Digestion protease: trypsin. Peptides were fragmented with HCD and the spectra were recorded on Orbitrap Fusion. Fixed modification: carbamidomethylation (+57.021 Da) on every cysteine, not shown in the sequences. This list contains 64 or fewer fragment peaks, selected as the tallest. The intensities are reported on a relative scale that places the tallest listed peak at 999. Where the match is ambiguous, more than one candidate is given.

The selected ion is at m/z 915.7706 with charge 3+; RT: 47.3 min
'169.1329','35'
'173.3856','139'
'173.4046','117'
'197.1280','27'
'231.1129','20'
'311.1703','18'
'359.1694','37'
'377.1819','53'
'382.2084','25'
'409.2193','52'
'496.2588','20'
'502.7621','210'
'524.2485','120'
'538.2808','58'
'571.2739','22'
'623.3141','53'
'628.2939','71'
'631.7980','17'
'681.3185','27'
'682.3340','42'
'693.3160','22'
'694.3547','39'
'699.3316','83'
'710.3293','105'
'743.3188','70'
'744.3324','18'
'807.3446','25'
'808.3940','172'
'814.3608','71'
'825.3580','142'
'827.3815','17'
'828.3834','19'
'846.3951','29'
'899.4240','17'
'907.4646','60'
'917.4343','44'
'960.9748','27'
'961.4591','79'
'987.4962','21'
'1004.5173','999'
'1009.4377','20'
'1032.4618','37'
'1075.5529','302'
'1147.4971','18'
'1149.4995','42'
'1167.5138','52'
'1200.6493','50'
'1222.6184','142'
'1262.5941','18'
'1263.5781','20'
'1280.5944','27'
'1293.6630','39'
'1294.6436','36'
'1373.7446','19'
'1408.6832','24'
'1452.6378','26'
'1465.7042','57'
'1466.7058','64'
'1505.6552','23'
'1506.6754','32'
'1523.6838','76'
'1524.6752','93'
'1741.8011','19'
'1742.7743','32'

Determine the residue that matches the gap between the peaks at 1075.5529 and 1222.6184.
A difference of 147.0655 is observed; it matches phenylalanine (F), residue mass 147.0684.

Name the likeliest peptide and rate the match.
1. FTQFWDPSGTIGDAFAPVNAVDAYR, very strong

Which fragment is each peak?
{"169.13": "internal-PV-CO", "197.13": "internal-PV", "231.11": "b2-H2O", "311.17": "internal-PVN", "359.17": "b3-H2O", "377.18": "b3", "382.21": "internal-APVN", "409.22": "y3", "496.26": "a4", "502.76": "y9^2+", "524.25": "b4", "538.28": "y10^2+", "623.31": "y5", "682.33": "a5", "694.35": "y6", "710.33": "b5", "807.34": "b6-H2O", "808.39": "y7", "825.36": "b6", "907.46": "y8", "960.97": "y19^2+", "987.50": "y9-NH3", "1004.52": "y9", "1009.44": "b8", "1075.55": "y10", "1149.50": "b10-H2O", "1167.51": "b10", "1222.62": "y11", "1262.59": "b11-H2O", "1263.58": "b11-NH3", "1280.59": "b11", "1293.66": "y12", "1408.68": "y13", "1452.64": "b13", "1465.70": "y14", "1466.71": "y14 M+1", "1505.66": "b14-H2O", "1523.68": "b14", "1524.68": "b14 M+1", "1741.80": "b16"}